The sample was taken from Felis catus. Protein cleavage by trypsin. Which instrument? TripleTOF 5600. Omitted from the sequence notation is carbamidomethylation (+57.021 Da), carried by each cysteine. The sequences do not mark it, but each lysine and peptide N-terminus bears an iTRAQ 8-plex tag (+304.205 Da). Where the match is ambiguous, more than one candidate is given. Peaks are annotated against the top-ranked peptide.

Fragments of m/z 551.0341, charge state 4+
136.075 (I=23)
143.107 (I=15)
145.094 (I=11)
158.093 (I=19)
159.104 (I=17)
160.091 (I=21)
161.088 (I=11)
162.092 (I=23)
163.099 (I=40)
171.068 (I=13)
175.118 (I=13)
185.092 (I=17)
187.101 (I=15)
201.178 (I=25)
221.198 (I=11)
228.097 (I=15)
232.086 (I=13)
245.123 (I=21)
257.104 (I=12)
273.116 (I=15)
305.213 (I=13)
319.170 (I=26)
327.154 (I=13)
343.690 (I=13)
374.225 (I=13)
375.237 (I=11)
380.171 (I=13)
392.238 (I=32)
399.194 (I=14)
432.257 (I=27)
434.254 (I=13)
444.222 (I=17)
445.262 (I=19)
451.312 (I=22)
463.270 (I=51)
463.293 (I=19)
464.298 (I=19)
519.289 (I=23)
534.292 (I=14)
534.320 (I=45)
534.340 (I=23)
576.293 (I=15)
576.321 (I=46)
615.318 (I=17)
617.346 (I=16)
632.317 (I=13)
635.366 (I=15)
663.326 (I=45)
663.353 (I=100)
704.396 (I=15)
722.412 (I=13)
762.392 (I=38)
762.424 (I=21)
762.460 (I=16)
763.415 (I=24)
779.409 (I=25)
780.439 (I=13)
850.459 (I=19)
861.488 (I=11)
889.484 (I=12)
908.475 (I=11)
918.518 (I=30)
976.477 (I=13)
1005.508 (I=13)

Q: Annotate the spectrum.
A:
y1: 175.118
y3: 319.170
y3^2: 160.091
y4: 432.257
y5: 519.289
y6: 576.321
y7: 663.353
y8: 762.424
y9: 861.488
y10: 918.518
b1: 392.238
b3: 534.320
b4: 635.366
b5: 722.412
b6: 779.409
b7: 850.459
y1-NH3: 158.093
y2-NH3: 245.123
b4-H2O: 617.346
b5-H2O: 704.396
b8-H2O: 889.484
intact tag: 305.213

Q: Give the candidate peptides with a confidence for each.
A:
1) SAATSGAGSTTSGVVSGSLGSR: 99%

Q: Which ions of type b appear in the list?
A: b1, b3, b4, b5, b6 and b7.

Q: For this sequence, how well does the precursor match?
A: By calculation the m/z is 551.0382, which means an error of -7.5 ppm.

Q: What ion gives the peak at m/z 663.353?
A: m/z 663.353 is assigned as y7, that is, the last 7 residues (SGSLGSR), charge 1+.